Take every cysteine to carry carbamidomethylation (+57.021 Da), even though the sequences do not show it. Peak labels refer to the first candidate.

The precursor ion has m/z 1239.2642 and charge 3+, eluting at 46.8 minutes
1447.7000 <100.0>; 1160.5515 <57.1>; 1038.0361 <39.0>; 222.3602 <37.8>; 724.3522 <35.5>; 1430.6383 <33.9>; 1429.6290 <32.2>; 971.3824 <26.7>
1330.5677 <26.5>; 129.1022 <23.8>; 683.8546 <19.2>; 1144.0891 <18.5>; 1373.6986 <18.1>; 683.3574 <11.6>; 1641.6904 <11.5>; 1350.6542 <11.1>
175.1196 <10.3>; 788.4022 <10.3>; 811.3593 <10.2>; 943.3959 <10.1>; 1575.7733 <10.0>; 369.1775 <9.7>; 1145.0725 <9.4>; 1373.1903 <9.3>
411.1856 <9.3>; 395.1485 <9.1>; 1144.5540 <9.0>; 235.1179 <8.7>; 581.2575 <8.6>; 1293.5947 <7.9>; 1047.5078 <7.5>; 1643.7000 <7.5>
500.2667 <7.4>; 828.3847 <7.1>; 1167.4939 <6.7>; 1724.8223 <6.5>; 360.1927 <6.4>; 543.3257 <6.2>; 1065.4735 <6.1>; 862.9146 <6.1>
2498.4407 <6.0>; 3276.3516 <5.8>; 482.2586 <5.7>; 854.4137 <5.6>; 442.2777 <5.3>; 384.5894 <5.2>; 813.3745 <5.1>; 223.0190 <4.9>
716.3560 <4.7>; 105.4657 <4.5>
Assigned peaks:
175.1196	y1 +R
442.2777	y4 +PGI
543.3257	y5 +T
1350.6542	y13
1447.7000	y14 +P
724.3522	y14^2+
1575.7733	y15 +K
788.4022	y15^2+
1038.0361	y20^2+
1144.0891	y22^2+ +PD
1373.1903	y26^2+
811.3593	b8
971.3824	b9 +C
1167.4939	b11 +PV
1330.5677	b12 +Y
1429.6290	b13 +V
1641.6904	b15 +PD
943.3959	a9
235.1179	PH internal
360.1927	PVY internal
395.1485	PHC internal
411.1856	PDPT internal
500.2667	PTSTI internal
1373.6986	y26^2+ isotope
1430.6383	b13 isotope
Interpretation: TETSASPHCPVYVPDPTSTIKPGPNSHNSNTPGIR (0.90)
Elemental formula: C158H247N47O55S | Theoretical neutral mass: 3714.7696 Da | Mass error: +0.3 ppm | Intensity explained: 63% | Cleavages seen: 12 of 34 | Protein: Tyrosine-protein kinase HCK (HCK, P08631) | Position in protein: 40-74 | Species: Homo sapiens | Measured neutral mass: 3714.771 Da

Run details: Organism of origin: Homo sapiens. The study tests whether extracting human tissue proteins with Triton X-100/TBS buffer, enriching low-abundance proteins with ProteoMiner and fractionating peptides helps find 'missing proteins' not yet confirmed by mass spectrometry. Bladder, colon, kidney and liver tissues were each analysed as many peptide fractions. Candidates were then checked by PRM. Experimental condition: material: kidney tissue; method: LC-MS/MS, Q Exactive HF. Enzyme: trypsin. Which fragmentation method? HCD.